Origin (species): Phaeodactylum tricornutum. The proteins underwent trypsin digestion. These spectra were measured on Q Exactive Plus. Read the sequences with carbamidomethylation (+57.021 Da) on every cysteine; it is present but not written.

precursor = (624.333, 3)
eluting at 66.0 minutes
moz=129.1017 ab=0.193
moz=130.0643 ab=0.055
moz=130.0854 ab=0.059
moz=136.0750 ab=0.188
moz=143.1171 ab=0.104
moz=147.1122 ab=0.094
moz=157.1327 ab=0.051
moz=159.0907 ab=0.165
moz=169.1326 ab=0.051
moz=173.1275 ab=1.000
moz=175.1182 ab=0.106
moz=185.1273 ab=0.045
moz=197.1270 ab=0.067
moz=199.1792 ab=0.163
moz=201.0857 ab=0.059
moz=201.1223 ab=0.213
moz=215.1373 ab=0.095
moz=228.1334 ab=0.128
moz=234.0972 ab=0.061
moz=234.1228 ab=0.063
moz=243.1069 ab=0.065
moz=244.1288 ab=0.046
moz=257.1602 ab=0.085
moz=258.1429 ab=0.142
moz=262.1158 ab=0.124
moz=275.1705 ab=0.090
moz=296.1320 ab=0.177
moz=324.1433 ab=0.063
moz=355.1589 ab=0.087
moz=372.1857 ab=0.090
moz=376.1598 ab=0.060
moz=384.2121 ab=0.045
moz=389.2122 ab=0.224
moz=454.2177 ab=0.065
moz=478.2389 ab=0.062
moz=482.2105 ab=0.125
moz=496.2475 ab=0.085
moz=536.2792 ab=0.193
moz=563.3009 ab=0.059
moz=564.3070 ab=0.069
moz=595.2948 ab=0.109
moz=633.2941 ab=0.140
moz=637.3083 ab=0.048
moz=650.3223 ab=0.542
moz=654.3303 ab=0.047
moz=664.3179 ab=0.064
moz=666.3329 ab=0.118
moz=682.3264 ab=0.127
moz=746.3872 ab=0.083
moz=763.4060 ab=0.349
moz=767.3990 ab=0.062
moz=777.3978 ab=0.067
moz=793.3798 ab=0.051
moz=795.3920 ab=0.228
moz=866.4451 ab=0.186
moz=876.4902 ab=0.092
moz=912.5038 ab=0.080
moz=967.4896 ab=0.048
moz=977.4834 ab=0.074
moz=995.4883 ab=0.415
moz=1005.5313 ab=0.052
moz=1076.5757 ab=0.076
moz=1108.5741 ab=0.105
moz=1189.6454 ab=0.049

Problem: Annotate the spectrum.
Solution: 147.1122 is y1 | 275.1705 is y2 | 389.2122 is y3 | 536.2792 is y4 | 650.3223 is y5 | 763.4060 is y6 | 876.4902 is y7 | 1005.5313 is y8 | 1076.5757 is y9 | 1189.6454 is y10 | 201.1223 is b2 | 258.1429 is b3 | 496.2475 is b5 | 682.3264 is b6 | 866.4451 is b8 | 995.4883 is b9 | 1108.5741 is b10 | 129.1017 is y1-H2O | 130.0854 is y1-NH3 | 257.1602 is y2-H2O | 372.1857 is y3-NH3 | 633.2941 is y5-NH3 | 478.2389 is b5-H2O | 664.3179 is b6-H2O | 777.3978 is b7-H2O | 977.4834 is b9-H2O | 173.1275 is a2 | 654.3303 is a6 | 967.4896 is a9 | 157.1327 is internal-LA-CO | 185.1273 is internal-LA | 201.0857 is internal-AE | 228.1334 is internal-IN | 234.1228 is internal-NF-CO | 243.1069 is internal-NQ | 262.1158 is internal-NF | 296.1320 is internal-GTH | 324.1433 is internal-HW | 376.1598 is internal-NFN | 482.2105 is internal-GTHW | 159.0907 is W immonium

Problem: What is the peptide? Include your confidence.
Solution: TVGTHWLAEIINFNQK (confidence 99%)

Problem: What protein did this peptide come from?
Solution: Solute carrier protein 4 family (ptSLC4-2, L8B080), residues 82 to 97 (not unique: other genes encoding it, 1).

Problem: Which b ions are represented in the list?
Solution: b2, b3, b5, b6, b8, b9 and b10.